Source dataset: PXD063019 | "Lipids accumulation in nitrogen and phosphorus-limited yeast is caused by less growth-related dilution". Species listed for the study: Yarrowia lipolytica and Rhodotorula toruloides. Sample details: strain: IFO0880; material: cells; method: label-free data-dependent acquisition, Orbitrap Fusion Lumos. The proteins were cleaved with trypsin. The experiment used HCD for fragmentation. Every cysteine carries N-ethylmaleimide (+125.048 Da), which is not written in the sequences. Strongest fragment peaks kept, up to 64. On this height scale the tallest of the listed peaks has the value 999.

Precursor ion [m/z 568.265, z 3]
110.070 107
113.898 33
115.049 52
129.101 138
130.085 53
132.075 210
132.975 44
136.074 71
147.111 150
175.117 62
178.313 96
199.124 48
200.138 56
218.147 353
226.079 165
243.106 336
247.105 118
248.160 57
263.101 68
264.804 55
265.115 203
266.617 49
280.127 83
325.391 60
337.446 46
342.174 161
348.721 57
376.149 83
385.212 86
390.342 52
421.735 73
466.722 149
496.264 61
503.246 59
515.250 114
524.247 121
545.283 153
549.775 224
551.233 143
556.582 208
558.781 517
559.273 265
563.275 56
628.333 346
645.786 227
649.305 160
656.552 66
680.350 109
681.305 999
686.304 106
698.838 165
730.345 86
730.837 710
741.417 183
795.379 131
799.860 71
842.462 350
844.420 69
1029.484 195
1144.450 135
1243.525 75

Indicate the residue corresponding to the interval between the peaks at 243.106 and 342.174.
The match is valine (V): gap 99.068, residue mass 99.068.

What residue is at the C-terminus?
Residue: lysine (K).

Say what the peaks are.
681.305 y12++, 730.837 y13++, 218.147 y2, 243.106 b2, 645.786 y11++, 1029.484 y9, 226.079 b2-NH3, 698.838 y13-CH4SO++, 342.174 b3, 649.305 y12-CH4SO++, 147.111 y1, 466.722 y8++, 129.101 y1-H2O, 795.379 y7, 515.250 y9++, 680.350 y6, 110.070 immonium H, 263.101 FD internal, 200.138 y2-H2O, 130.085 y1-NH3

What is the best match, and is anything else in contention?
NQVAM[Oxidation]NPHN[Deamidated]TVFDAK (98%)

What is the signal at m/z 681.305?
m/z 681.305 represents y12++, namely the last 12 residues (AMNPHNTVFDAK), charge 2+.

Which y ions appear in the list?
y1, y2, y6, y7, y8, y9, y11, y12 and y13.

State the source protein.
Heat shock protein 70 family (AAT19DRAFT_9983, A0A2T0A1H5, Rhodotorula toruloides), residues 56 to 70; the same sequence is also encoded elsewhere (other genes: 3).

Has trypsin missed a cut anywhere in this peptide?
Missed cleavages: none.